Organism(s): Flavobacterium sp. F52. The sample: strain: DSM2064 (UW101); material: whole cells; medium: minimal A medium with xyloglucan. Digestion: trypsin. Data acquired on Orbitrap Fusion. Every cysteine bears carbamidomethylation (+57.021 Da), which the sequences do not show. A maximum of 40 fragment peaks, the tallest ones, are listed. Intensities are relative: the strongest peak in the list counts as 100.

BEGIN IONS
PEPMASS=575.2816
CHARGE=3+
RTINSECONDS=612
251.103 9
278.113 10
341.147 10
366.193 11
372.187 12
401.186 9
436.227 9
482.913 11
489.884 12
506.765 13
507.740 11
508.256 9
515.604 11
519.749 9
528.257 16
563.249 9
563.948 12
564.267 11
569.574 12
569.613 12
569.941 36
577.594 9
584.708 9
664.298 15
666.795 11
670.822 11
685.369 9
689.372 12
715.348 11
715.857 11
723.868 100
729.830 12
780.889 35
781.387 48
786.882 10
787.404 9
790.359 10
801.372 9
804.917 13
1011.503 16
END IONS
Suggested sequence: YNANIHPIHHHENK
P(correct): 90%
Lower-ranked matches: none close
Modified residues: none
Chemical formula: C76H110N26O21
Theoretical neutral mass: 1722.8339 Da
Matched intensity: 46%
Bonds covered: 4 of 13
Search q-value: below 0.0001
Measured neutral mass: 1722.823 Da
What each peak is: y6 = 801.372; y6^2 = 401.186; y8 = 1011.503; y12^2 = 723.868; y12^3 = 482.913; y13^2 = 780.889; b2 = 278.113; y3-H2O = 372.187; y12-NH3^2 = 715.348; prec-NH3^3 = 569.613; internal ANIH = 436.227; y13^2+i = 781.387